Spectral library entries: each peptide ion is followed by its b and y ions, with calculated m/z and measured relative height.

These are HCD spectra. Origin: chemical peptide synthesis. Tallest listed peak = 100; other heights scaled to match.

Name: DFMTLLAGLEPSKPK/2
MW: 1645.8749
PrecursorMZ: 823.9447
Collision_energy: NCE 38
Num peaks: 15
147.11 17 y1
244.17 43 y2
263.10 100 b2
372.26 18 y3
394.14 28 b3
495.19 33 b4
556.35 100 y5
608.27 10 b5
685.39 16 y6
798.47 7 y7
855.49 52 y8
926.53 62 y9
1039.61 49 y10
1152.70 24 y11
1253.75 19 y12

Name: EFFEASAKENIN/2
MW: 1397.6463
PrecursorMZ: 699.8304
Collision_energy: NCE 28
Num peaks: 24
133.06 24 y1
246.14 7 y2
277.12 100 b2
360.19 1 y3
424.19 18 b3
489.23 2 y4
553.23 12 b4
561.77 3 y10^2
577.26 11 b10^2
617.33 14 y5
624.27 7 b5
633.80 5 b11^2
635.31 1 y11^2
688.36 17 y6
711.30 3 b6
775.39 40 y7
782.34 1 b7
846.43 42 y8
910.43 1 b8
975.47 25 y9
1039.47 6 b9
1122.54 23 y10
1153.52 27 b10
1266.60 5 b11

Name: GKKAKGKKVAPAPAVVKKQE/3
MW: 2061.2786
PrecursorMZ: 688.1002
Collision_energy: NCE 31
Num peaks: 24
186.12 13 b2
276.12 13 y2
314.22 9 b3
385.26 13 b4
404.21 16 y3
449.77 80 y8^2
498.84 70 b10^2
513.35 10 b5
532.31 18 y4
533.82 41 y10^2
547.36 15 b11^2
582.88 100 b12^2
716.46 18 b15^2
775.47 24 y15^2
830.04 12 b17^2
839.52 15 y16^2
875.04 23 y17^2
898.54 63 y8
925.63 10 b9
939.09 12 y18^2
969.57 11 y9
996.67 41 b10
1066.63 34 y10
1164.76 13 b12

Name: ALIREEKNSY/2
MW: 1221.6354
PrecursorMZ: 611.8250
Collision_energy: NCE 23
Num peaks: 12
182.08 14 y1
269.11 26 y2
383.16 17 y3
420.75 15 b7^2
477.77 56 b8^2
511.25 14 y4
519.76 15 y8^2
521.29 100 b9^2
583.36 14 b5
712.40 38 b6
840.49 56 b7
954.54 16 b8

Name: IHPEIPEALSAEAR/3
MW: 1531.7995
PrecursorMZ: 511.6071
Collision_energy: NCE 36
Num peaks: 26
175.12 13 y1
223.62 1 y4^2
246.16 36 y2
251.15 36 b2
267.14 1 y5^2
295.67 1 b5^2
323.68 1 y6^2
344.19 4 b6^2
348.20 1 b3
375.20 14 y3
408.72 1 b7^2
444.23 1 b8^2
446.24 25 y4
472.25 2 y9^2
477.25 19 b4
533.27 100 y5
590.33 46 b5
646.35 25 y6
687.38 1 b6
717.39 21 y7
816.43 14 b7
846.43 7 y8
887.46 14 b8
943.48 7 y9
1000.55 1 b9
1056.57 1 y10

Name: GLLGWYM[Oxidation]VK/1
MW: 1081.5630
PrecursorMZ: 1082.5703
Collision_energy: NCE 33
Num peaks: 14
147.11 31 y1
171.11 21 b2
246.18 54 y2
284.20 23 b3
341.22 67 b4
393.22 99 y3
527.30 72 b5
556.28 100 y4
690.36 53 b6
742.36 24 y5
799.38 47 y6
837.40 16 b7
912.46 15 y7
936.46 13 b8